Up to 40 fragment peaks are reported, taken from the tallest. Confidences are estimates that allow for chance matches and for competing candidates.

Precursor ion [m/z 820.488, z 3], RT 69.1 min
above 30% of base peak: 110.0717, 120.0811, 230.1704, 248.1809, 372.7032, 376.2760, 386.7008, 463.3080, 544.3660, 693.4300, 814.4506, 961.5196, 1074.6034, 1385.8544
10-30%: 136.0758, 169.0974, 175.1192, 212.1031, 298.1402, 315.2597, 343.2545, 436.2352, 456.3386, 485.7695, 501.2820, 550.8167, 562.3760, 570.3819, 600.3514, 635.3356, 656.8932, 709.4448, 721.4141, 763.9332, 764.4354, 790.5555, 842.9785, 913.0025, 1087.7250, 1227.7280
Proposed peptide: [+229.1629]-LLNEDFIPNSPSLGK[+229.1629]K[+229.1629] - high
PTMs: a TMT 6/10/11-plex tag on the N-terminus, a TMT 6/10/11-plex tag on K15 and a TMT 6/10/11-plex tag on K16
Monoisotopic mass: 2458.4404 Da
Bonds covered: 9 of 15
Measured neutral mass: 2458.442 Da
What each peak is: {"F immonium": 120.0811, "internal PN": 212.1031, "tag ion": 230.1704, "a1": 315.2597, "b1": 343.2545, "y1": 376.2760, "b2": 456.3386, "y6²⁺": 544.3660, "b3": 570.3819, "y9²⁺": 693.4300, "y3": 790.5555, "b5": 814.4506, "b6": 961.5196, "b7": 1074.6034, "y6": 1087.7250, "y9": 1385.8544}

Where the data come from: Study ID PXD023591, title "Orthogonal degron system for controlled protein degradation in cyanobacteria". The sample originates from Synechococcus elongatus PCC 7942 = FACHB-805. Conditions of this sample: strain: PCC 7942; method: TMT labelling, nanoLC-MS/MS Q Exactive HF-X, HCD DDA; mixed conditions: uninduced, 2 h induced, 4 h induced degron system (3 replicates each). Protease for the digest: trypsin.